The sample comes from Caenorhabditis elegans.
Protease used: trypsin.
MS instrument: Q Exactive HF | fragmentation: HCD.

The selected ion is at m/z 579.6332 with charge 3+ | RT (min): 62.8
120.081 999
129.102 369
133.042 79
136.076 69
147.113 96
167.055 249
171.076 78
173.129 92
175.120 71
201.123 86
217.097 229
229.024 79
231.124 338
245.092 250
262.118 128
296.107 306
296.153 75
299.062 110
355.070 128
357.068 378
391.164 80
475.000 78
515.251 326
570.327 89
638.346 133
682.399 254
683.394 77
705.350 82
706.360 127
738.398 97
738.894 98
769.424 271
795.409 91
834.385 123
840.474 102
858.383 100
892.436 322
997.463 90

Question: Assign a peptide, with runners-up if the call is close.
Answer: FNEALANHASPGQKPR [very high, 99%]

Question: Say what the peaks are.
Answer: y1 +R at 175.120, y6 at 682.399, y7 +S at 769.424, y8 +A at 840.474, y12^2+ at 638.346, y14^2+ +EA at 738.398, y15^2+ +N at 795.409, b2 +FN at 262.118, b3 +E at 391.164, b2-17 at 245.092, immonium F at 120.081, y14^2+ isotope at 738.894

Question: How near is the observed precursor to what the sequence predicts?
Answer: We calculate m/z 579.6324, so the error is +1.4 ppm.

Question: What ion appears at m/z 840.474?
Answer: You are looking at y8 at m/z 840.474, which corresponds to the last 8 residues (ASPGQKPR), charge 1+.